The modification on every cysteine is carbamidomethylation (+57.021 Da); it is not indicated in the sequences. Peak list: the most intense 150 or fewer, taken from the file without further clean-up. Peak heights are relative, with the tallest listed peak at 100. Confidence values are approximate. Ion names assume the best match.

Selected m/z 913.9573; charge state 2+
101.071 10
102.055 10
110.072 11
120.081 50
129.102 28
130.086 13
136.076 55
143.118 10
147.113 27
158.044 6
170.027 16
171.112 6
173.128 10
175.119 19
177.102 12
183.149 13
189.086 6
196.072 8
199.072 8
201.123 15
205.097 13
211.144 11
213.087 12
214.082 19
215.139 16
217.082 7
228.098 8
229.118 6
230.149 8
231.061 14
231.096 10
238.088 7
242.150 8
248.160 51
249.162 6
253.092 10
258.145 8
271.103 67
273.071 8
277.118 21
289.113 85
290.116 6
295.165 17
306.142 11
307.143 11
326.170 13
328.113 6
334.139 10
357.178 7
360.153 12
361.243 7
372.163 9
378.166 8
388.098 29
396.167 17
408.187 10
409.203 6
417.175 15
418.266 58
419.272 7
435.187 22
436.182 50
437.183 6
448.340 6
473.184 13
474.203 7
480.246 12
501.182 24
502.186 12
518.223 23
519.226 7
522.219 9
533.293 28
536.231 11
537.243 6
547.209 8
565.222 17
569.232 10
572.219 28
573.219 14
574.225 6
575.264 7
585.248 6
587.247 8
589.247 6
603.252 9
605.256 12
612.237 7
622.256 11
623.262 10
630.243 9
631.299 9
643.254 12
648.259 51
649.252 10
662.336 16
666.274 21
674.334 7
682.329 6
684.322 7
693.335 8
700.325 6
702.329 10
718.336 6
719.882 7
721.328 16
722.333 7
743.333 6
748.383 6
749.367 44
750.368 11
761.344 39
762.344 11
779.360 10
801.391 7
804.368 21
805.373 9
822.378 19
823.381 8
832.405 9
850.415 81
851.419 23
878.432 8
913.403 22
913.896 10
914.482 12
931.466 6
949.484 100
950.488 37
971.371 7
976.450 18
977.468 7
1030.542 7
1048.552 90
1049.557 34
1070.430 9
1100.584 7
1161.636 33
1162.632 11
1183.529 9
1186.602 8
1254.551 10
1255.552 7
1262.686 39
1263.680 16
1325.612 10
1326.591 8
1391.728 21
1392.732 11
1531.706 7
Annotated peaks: 147.11 y1 +K, 248.16 y2 +T, 361.24 y3 +I, 418.27 y4 +G, 533.29 y5 +D, 662.34 y6 +E, 749.37 y7 +S, 850.42 y8 +T, 949.48 y9 +V, 1048.55 y10 +V, 1161.64 y11 +L, 1262.69 y12 +T, 1391.73 y13 +E, 289.11 b3 +[Carbamyl]-STG, 436.18 b4 +F, 565.22 b5 +E, 666.27 b6 +T, 779.36 b7 +L, 878.43 b8 +V, 129.10 y1-H2O, 130.09 y1-NH3, 230.15 y2-H2O, 832.41 y8-H2O, 931.47 y9-H2O, 1030.54 y10-H2O, 214.08 b2-H2O, 271.10 b3-H2O, 547.21 b5-H2O, 648.26 b6-H2O, 761.34 b7-H2O, 408.19 a4, 143.12 internal GI-CO, 171.11 internal GI, 173.13 internal VT-CO, 177.10 internal GF-CO, 189.09 internal TS, 199.07 internal SE-H2O, 201.12 internal VT, 205.10 internal GF, 213.09 internal ET-H2O, 215.14 internal TL, 217.08 internal SE, 231.10 internal ET, 277.12 internal FE, 306.14 internal TGF, 334.14 internal GFE, 360.15 internal FET-H2O, 378.17 internal FET, 435.19 internal TGFE, 102.06 imm E, 120.08 imm F, 249.16 y2 isotope, 290.12 b3 isotope, 419.27 y4 isotope, 437.18 b4 isotope, 750.37 y7 isotope, 762.34 b7-H2O isotope, 851.42 y8 isotope, 950.49 y9 isotope, 1049.56 y10 isotope, 1162.63 y11 isotope, 1263.68 y12 isotope, 1392.73 y13 isotope
Candidate: [Carbamyl]-STGFETLVVTSEDGITK (near certain)
Mods: carbamylation on the N-terminus | Chemical formula: C78H127N19O31 | Calculated mass: 1825.8945 Da | Precursor error: +3.0 ppm | Intensity explained: 61% | Precursor neutral mass: 1825.900 Da | Order not shown by the fragments: S1-G3

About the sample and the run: The sample was sourced from Homo sapiens. The sample: material: liver tissue; method: LC-MS/MS, Q Exactive HF. The digest was prepared with trypsin. Fragmentation by HCD.